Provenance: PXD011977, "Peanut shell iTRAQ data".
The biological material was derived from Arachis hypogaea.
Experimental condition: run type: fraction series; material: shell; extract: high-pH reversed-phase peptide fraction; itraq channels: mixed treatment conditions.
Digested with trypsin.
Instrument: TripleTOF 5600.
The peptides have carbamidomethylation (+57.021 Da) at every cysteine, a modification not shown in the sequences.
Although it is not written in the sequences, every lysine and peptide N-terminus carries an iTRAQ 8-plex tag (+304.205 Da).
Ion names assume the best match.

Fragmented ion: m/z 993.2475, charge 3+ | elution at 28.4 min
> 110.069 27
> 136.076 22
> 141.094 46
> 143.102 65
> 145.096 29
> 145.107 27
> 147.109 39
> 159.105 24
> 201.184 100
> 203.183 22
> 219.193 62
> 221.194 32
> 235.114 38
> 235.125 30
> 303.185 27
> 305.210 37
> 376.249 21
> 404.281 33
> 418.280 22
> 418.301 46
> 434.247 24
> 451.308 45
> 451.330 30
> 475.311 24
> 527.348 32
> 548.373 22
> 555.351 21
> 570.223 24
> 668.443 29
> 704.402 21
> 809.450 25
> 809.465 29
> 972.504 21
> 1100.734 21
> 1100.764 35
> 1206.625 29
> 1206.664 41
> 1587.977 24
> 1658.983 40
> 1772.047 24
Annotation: 809.47 (y5) | 1206.63 (y8 +PHY) | 418.30 (b1 +L) | 555.35 (b2 +H) | 668.44 (b3 +L) | 1100.73 (b4 +K) | 1587.98 (b8) | 1658.98 (b9 +A) | 110.07 (H immonium) | 136.08 (Y immonium) | 305.21 (tag ion)
Proposed peptide: LHLKPWGFALPHYGDVSK 90%
Modified residues: only the fixed ones
Monoisotopic mass: 2976.7106 Da
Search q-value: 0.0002
Neutral mass: 2976.721 Da
Residues the ladder does not order: P5-F8, P11-Y13, G14-K18